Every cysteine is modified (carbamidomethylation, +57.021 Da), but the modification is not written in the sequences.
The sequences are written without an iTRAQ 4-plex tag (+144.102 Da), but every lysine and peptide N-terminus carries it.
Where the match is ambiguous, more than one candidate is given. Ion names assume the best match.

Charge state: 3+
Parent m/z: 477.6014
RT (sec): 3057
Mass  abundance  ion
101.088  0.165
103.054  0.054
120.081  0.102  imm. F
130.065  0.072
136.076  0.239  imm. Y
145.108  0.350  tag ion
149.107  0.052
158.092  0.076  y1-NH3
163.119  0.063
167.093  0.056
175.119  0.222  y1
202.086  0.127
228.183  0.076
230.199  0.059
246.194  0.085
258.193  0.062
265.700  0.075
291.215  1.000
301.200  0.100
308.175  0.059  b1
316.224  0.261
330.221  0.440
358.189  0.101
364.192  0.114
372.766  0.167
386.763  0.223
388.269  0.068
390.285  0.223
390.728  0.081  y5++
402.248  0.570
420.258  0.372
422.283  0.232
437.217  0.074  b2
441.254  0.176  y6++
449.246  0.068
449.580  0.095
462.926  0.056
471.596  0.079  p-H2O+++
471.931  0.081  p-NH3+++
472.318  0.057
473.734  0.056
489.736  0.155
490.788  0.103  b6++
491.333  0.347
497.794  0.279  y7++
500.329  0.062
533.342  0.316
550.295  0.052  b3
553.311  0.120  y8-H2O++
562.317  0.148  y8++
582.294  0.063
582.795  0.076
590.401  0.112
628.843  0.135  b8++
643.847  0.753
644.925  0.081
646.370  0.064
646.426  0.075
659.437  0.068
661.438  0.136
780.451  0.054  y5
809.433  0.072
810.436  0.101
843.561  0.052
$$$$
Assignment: YELTGKFER
ID confidence: 99%
Other possibilities: n/a
Modified residues: only the fixed ones
Precursor error: +1.0 ppm
Matched intensity: 24%
Backbone bonds with an ion: 6 of 8
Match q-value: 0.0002
Organism: Homo sapiens
Neutral mass: 1429.782 Da
Order not shown by the fragments: G5-K6, F7-E8

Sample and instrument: The sample comes from Homo sapiens. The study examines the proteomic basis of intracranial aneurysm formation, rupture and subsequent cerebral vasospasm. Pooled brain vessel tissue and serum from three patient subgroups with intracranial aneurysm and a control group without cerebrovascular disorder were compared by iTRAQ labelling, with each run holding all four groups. Sample details: material: brain vessel tissue; groups in itraq mix: control and three intracranial aneurysm subgroups (pooled). The proteins had been digested by trypsin. Mass spectrometer: LTQ Orbitrap. Fragmentation method: HCD.